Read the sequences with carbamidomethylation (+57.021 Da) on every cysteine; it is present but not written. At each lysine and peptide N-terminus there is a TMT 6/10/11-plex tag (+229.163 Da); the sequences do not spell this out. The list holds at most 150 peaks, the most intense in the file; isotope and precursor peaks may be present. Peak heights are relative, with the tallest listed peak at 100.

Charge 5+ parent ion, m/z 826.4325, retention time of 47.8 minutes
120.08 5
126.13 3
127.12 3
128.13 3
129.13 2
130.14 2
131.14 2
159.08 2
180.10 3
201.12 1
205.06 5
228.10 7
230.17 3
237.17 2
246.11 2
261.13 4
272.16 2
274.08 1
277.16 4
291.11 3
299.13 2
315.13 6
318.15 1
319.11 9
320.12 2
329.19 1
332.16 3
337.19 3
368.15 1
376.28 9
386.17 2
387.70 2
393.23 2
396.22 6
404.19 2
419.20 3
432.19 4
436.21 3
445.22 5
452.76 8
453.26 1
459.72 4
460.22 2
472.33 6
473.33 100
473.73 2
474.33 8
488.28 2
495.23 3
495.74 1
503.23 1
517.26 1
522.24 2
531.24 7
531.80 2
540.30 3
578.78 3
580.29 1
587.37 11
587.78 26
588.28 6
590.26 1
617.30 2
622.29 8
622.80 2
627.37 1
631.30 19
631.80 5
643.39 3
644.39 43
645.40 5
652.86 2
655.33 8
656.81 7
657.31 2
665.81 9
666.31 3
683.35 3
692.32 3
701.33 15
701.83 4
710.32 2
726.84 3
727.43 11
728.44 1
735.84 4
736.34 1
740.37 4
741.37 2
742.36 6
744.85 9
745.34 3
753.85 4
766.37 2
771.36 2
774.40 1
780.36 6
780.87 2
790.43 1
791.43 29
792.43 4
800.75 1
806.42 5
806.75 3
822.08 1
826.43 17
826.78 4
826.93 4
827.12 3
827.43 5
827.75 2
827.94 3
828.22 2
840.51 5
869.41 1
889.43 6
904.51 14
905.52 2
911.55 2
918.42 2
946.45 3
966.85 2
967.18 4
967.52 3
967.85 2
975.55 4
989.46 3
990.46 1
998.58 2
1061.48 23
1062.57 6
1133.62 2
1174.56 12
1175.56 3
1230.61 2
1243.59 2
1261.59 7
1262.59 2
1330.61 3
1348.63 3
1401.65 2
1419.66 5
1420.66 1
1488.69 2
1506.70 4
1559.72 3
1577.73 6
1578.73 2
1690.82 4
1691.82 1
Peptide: EEETEAAIGAPPAAPEGPETKPVLMALTEGPGAEGPR
Conf.: 60%
Observed mass: 4127.126 Da
Matched peaks:
826.43,prec^5
967.18,y27^3 iso1
740.37,y8
989.46,b7
230.17,cleaved tag
967.52,y27^3 iso2
126.13,tag reporter
128.13,tag reporter
683.35,y7
127.12,tag reporter
130.14,tag reporter
131.14,tag reporter
966.85,y27^3
129.13,tag reporter
617.30,b3
1230.61,b10
967.85,y27^3 iso3
741.37,y8 iso1
918.42,b6
990.46,b7 iso1
329.19,y3
869.41,y9

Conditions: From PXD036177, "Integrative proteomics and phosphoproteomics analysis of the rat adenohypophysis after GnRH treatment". Source organism: Rattus norvegicus. Recorded for this sample: material: adenohypophysis; multiplexed conditions: negative control and GnRH (gonadorelin) treated. The proteins were cleaved with trypsin. Which instrument and fragmentation? Q Exactive HF and HCD.